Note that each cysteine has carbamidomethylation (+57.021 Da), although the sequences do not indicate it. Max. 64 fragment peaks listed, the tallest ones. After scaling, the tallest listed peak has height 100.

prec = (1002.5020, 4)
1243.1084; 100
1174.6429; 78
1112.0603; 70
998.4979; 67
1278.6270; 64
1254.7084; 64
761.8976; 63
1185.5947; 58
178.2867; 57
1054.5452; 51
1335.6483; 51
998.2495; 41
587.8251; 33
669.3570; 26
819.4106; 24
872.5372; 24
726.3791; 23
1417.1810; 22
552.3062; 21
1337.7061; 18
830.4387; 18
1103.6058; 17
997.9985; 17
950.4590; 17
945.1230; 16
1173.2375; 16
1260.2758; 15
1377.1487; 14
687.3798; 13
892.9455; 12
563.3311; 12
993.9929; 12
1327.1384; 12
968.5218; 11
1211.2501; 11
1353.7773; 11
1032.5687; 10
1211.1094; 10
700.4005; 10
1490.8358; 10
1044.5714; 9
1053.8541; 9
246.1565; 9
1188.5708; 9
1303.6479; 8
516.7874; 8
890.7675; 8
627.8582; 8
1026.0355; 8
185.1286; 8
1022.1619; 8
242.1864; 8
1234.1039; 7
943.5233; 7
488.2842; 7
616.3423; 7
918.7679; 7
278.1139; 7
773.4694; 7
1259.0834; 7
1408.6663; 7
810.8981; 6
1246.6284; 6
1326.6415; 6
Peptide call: AIQLHPLVCAAYNADFDGDQM(+15.99)AVHVPLTLE(+14.02)AQLEAR (90%)
Molecular formula: C176H276N48O55S2; Monoisotopic mass: 4005.9717 Da; Precursor mass error: +1.8 ppm; Explained intensity: 89%; Bond coverage: 25 of 35; Protein match: DNA-directed RNA polymerase subunit beta' (rpoC, P0A8T8); Measured neutral mass: 4005.979 Da
Marked peaks:
ion	m/z
b2+	185.13
y2+	246.16
internal-YN	278.11
y4+	488.28
b9++	516.79
b10++	552.31
b5+	563.33
b11++	587.83
y5+	616.34
y11++	627.86
b12++	669.36
y6+	687.38
b13++	726.38
b14++	761.90
b7+	773.47
b15-NH3++	810.90
b15++	819.41
y7+	830.44
b8+	872.54
y24+++	890.77
b16++	892.95
y8+	943.52
y25+++	945.12
b17++	950.46
y17++	968.52
precursor-H2O++++	998.00
precursor-NH3++++	998.25
precursor-NH3++++ isotope	998.50
b28+++	1022.16
y18++	1026.04
b9+	1032.57
y9+	1044.57
y19++	1054.55
b10+	1103.61
y20++	1112.06
b11+	1174.64
y21++	1185.59
y22-CH4SO++	1211.11
y22-H2O++	1234.10
y22++	1243.11
y23-CH4SO++	1246.63
y11+	1254.71
b23++	1259.08
y23++	1278.63
y24-CH4SO++	1303.65
y24-H2O++	1326.64
y24-NH3++	1327.14
y24++	1335.65
b12+	1337.71
y12+	1353.78
b25++	1377.15
y25-NH3++	1408.67
y25++	1417.18
y13+	1490.84

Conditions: The sample is from Escherichia coli. Sample conditions: fraction: peptide SEC fraction 5. Digestion protease: trypsin. The peptide ions were fragmented by HCD; the mass spectrometer was Orbitrap Fusion Lumos.